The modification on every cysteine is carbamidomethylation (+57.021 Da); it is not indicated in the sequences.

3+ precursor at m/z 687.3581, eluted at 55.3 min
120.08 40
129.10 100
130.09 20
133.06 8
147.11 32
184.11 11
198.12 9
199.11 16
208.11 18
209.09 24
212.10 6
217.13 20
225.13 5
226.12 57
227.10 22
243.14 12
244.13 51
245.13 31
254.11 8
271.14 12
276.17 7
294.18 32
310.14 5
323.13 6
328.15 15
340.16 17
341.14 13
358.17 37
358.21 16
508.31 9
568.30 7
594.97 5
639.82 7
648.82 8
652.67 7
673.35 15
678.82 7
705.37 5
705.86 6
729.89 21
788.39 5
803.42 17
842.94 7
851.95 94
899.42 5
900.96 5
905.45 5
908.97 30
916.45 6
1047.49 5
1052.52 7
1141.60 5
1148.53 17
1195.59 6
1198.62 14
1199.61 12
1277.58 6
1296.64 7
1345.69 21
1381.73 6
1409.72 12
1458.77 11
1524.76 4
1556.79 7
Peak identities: [(147.11, "y(1) +K"), (294.18, "y(2) +F"), (508.31, "y(4) +TL"), (1141.60, "y(9)"), (1198.62, "y(10) +G"), (1345.69, "y(11) +F"), (673.35, "y(11)++"), (1458.77, "y(12) +L"), (729.89, "y(12)++"), (803.42, "y(13)++ +F"), (851.95, "y(14)++ +P"), (568.30, "y(14)+++"), (908.97, "y(15)++ +N"), (244.13, "b(2) +N[Deamidated]K"), (358.17, "b(3) +N"), (129.10, "y(1)-H2O"), (130.09, "y(1)-NH3"), (276.17, "y(2)-H2O"), (842.94, "y(14)-H2O++"), (226.12, "b(2)-H2O"), (227.10, "b(2)-NH3"), (340.16, "b(3)-H2O"), (341.14, "b(3)-NH3"), (184.11, "int(NP-CO)"), (212.10, "int(NP)"), (217.13, "int(PF-CO)"), (243.14, "int(KN)"), (245.13, "int(PF)"), (358.21, "int(PFL)"), (120.08, "immonium F")]
Matches:
  N[Deamidated]KNPFLFGSNRFETLFK	85%
  NKN[Deamidated]PFLFGSNRFETLFK	5%
Elemental formula: C97H142N24O26; Calculated monoisotopic mass: 2059.0527 Da; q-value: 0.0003; Measured neutral mass: 2059.052 Da

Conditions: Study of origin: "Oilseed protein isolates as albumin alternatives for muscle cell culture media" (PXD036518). Protease: trypsin. MS/MS on Orbitrap Exploris 480, fragmentation by HCD.